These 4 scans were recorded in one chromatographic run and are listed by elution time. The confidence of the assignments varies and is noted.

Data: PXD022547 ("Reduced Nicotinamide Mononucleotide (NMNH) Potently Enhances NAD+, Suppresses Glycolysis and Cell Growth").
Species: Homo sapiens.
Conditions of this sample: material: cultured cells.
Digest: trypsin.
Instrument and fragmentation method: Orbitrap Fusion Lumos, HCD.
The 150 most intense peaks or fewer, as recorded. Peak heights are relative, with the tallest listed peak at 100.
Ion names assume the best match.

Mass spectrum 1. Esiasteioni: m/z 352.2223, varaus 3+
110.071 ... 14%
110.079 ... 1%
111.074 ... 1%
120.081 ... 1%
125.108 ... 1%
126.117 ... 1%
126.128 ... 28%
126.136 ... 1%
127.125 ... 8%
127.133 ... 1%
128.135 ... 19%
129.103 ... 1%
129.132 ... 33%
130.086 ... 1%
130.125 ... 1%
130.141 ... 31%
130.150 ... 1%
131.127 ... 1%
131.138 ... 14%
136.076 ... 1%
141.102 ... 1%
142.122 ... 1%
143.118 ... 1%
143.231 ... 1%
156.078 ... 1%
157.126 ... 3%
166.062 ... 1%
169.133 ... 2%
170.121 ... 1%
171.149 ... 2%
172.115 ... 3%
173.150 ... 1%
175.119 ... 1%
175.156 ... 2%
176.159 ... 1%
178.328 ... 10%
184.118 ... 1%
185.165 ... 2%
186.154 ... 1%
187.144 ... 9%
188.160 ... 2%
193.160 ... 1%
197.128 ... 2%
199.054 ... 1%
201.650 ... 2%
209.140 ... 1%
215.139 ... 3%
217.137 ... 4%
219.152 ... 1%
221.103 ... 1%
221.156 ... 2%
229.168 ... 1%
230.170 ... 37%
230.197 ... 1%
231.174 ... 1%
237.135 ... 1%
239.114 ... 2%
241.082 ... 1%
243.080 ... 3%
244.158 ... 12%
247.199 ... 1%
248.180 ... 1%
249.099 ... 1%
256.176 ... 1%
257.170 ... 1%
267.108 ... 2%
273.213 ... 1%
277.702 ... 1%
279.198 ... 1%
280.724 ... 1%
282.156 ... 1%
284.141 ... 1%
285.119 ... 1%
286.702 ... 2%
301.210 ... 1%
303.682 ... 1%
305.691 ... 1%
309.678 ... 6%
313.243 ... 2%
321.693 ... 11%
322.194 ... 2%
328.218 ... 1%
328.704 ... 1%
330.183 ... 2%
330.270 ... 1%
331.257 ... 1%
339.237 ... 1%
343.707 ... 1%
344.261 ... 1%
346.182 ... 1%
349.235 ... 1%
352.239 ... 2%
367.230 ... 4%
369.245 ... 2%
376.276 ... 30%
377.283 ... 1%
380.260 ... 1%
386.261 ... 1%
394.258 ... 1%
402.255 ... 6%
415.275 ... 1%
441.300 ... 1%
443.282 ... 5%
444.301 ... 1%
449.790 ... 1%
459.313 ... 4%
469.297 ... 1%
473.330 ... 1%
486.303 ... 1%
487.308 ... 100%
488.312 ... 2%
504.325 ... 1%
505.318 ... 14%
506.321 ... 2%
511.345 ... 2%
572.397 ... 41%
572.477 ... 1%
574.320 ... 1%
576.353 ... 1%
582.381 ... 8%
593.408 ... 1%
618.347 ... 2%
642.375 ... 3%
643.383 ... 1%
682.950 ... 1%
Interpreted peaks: none
Interpretation: no reliable match

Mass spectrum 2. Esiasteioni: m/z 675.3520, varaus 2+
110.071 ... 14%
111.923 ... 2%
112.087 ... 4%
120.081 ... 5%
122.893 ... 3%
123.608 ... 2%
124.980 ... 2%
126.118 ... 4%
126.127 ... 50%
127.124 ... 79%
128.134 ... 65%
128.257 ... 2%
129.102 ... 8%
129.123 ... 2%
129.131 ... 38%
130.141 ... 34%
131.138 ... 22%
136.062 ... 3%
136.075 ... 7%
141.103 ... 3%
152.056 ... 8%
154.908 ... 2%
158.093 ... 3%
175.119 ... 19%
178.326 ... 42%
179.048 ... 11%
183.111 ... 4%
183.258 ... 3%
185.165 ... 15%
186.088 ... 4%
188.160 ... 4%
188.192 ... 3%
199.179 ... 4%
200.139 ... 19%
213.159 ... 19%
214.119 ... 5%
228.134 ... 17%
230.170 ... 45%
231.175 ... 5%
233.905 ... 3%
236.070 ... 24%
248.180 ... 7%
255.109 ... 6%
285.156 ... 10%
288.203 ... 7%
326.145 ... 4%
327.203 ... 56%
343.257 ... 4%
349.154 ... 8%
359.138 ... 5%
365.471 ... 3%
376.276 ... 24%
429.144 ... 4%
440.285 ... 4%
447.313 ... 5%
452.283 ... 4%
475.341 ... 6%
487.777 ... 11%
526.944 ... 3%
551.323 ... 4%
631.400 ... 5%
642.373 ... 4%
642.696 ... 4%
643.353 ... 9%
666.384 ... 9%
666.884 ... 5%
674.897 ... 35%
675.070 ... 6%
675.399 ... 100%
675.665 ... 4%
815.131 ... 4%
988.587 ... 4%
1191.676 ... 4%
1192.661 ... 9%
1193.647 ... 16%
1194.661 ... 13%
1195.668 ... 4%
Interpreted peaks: none
Interpretation: unidentified

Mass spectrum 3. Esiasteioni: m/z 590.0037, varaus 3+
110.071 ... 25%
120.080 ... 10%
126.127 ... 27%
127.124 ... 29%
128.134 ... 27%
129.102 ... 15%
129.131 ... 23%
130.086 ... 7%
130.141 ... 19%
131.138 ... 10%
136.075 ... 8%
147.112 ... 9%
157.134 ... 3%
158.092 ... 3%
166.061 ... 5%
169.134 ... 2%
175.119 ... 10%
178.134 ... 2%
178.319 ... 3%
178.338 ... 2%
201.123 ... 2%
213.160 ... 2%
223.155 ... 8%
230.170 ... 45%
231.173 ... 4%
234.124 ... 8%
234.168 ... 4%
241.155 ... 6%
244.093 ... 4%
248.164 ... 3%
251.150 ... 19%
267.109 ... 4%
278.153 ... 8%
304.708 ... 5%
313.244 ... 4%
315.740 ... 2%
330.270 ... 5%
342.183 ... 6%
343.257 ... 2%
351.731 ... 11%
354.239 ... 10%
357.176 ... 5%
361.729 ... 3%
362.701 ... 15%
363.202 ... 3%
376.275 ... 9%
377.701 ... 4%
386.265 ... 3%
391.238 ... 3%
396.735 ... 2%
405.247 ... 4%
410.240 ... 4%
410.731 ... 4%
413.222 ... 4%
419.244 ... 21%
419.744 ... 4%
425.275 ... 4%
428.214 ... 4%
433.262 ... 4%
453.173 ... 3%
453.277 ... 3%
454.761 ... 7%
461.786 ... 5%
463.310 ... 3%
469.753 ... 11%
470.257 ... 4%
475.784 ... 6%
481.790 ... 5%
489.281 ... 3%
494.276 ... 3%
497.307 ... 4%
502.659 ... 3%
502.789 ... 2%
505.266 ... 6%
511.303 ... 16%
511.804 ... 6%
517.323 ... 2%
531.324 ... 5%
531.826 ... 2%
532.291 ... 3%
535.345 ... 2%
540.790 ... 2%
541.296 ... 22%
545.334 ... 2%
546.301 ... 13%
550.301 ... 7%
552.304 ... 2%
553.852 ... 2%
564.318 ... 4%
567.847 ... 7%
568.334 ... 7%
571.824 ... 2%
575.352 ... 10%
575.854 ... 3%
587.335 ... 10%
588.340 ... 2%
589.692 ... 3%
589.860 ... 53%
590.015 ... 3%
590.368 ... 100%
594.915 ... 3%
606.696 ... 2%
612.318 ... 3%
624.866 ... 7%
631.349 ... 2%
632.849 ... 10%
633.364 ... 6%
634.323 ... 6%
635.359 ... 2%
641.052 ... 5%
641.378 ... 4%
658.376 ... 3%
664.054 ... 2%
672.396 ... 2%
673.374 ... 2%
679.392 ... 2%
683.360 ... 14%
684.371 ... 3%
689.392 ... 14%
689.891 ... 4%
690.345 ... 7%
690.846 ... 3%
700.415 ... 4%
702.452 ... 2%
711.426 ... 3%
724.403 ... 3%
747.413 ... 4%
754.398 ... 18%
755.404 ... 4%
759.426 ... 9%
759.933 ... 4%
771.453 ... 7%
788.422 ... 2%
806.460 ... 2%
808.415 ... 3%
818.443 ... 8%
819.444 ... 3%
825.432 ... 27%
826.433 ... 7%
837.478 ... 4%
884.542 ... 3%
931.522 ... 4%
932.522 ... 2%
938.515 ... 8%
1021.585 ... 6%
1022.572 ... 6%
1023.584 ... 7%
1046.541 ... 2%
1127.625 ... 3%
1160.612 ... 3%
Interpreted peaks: none
Interpretation: no reliable match

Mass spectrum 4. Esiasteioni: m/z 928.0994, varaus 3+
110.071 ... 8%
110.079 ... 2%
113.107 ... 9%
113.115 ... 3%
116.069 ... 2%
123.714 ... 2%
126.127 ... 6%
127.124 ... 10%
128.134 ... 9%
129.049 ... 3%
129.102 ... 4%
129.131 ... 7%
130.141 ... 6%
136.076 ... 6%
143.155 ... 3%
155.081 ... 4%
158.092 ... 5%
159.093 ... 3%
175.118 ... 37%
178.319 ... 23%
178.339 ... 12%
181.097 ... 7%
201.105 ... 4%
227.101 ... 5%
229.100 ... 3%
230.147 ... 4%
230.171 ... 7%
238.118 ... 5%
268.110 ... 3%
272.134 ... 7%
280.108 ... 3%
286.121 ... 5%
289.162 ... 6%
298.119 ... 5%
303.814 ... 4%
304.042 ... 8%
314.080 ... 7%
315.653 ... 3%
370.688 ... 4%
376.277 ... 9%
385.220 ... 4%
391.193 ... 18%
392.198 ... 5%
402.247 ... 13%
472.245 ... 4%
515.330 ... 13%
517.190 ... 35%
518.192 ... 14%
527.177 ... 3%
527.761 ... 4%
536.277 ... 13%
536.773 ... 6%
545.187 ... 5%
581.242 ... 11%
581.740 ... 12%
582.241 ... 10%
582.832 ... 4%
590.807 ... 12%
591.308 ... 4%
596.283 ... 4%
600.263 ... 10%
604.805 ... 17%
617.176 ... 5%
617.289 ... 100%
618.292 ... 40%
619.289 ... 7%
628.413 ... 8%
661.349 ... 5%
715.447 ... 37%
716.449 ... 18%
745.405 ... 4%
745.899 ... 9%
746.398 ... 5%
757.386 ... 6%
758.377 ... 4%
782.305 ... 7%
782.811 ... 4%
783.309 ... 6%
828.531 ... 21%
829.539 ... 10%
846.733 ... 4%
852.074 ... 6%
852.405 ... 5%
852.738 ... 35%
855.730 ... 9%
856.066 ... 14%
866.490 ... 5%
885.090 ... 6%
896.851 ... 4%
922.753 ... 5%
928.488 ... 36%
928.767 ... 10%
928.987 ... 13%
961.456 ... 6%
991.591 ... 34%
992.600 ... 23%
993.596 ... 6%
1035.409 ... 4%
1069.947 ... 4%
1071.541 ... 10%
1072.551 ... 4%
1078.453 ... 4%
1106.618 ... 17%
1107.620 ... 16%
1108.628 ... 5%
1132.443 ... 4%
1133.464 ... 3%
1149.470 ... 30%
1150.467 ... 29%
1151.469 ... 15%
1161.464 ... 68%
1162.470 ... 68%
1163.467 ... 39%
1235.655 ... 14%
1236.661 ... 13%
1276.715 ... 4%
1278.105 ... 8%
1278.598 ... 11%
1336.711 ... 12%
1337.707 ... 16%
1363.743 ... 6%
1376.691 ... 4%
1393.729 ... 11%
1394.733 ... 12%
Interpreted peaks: none
Interpretation: unassigned